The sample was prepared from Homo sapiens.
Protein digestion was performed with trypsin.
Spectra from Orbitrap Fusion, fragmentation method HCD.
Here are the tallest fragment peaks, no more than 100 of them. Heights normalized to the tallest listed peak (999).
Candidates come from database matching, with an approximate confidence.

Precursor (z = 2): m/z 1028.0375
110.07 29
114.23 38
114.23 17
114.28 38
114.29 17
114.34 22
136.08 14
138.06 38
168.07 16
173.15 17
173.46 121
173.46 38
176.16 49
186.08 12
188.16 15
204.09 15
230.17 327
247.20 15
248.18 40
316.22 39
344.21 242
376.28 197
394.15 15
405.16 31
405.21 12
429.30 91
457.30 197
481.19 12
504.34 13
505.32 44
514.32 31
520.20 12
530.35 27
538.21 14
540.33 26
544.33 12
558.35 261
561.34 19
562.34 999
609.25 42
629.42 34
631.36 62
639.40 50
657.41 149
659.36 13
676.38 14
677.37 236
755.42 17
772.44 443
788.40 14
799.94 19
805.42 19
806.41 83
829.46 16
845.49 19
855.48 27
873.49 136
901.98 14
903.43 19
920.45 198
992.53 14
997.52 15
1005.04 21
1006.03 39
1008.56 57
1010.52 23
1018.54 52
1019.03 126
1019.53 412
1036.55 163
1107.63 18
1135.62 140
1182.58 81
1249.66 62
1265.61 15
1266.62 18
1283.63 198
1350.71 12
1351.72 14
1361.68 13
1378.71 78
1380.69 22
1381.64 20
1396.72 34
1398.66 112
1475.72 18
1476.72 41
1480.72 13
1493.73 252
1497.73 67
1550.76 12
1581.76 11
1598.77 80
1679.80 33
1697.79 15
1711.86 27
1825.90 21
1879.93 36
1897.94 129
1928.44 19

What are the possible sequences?
[TMT6plex]-NLTVDTYVNEN[Deamidated]GEK[TMT6plex]
Match confidence: 0.99

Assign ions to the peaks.
Y immonium 136.08
tag ion 230.17
a1 316.22
b1 344.21
y1 376.28
a2 429.30
b2 457.30
y2 505.32
a3 530.35
b3-H2O 540.33
y3-H2O 544.33
b3 558.35
y3 562.34
a4 629.42
b4-H2O 639.40
b4 657.41
y4-H2O 659.36
y4 677.37
b5-NH3 755.42
b5 772.44
y5-H2O 788.40
y5 806.41
a6 845.49
b6-H2O 855.48
b6 873.49
y6-NH3 903.43
y6 920.45
a7 1008.56
b7-H2O 1018.54
precursor-H2O^2+ 1019.03
y7 1019.53
b7 1036.55
a8 1107.63
b8 1135.62
y8 1182.58
b9 1249.66
y9-H2O 1265.61
y9-H2O iso1 1266.62
y9 1283.63
a10 1350.71
a10 iso1 1351.72
b10-NH3 1361.68
b10 1378.71
y10-NH3 1381.64
y10 1398.66
b11-H2O 1475.72
b11-NH3 1476.72
b11 1493.73
y11 1497.73
b12 1550.76
y12-NH3 1581.76
y12 1598.77
b13 1679.80
y13 1711.86